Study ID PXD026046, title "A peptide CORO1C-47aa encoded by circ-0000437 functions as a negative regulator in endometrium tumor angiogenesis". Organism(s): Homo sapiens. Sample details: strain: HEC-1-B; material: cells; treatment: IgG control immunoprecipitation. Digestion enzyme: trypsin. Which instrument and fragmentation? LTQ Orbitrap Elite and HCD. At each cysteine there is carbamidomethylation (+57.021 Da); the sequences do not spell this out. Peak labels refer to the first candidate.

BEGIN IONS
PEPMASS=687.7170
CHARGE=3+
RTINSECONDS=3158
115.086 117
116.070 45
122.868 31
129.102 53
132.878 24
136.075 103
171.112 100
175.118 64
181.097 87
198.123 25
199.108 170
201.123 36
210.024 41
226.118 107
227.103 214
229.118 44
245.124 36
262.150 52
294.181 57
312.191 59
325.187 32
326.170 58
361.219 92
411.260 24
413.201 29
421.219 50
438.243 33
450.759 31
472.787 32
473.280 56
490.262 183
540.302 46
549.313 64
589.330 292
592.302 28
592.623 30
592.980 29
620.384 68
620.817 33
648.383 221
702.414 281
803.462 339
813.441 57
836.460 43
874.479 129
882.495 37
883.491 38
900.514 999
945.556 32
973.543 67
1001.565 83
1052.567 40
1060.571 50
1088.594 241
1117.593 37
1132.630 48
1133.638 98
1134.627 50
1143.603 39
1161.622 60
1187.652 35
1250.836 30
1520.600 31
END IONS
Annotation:
ion	m/z
y(1)+ +R	175.118
y(2)+ +S	262.150
y(3)+ +V	361.219
y(4)+ +E	490.262
y(5)+ +V	589.330
y(6)+ +L	702.414
y(7)+ +T	803.462
y(8)+ +P	900.514
y(8)++	450.759
y(9)+ +T	1001.565
y(10)+ +S	1088.594
y(11)+ +V	1187.652
b(3)+ +YTR	421.219
b(4)+ +K	549.313
b(5)+ +V	648.383
b(7)+ +PQ(deam)	874.479
b(8)+ +V	973.543
b(9)+ +S	1060.571
b(10)+ +T	1161.622
y(2)-NH3+	245.124
y(8)-H2O+	882.495
y(8)-NH3+	883.491
b(10)-H2O+	1143.603
a(5)+	620.384
a(8)+	945.556
internal TP-CO	171.112
internal TP-H2O	181.097
internal TP	199.108
internal Q(deam)V-CO	201.123
internal PQ(deam)	227.103
internal Q(deam)V	229.118
internal PTL-H2O	294.181
internal PTL	312.191
internal VPQ(deam)	326.170
internal PTLV	411.260
internal PQ(deam)VS	413.201
internal PTLVE	540.302
immonium Y	136.075
Candidate sequences:
1. YTRKVPQ(deam)VSTPTLVEVSR (95%)
Chemical formula: C91H153N25O29
Error: +1.2 ppm
Share of listed intensity explained: 80%
Source protein: Albumin (ALB, P02769)
Location: 434-451
Organism: Bos taurus
Residues the ladder does not order: Y1-R3, P6-Q7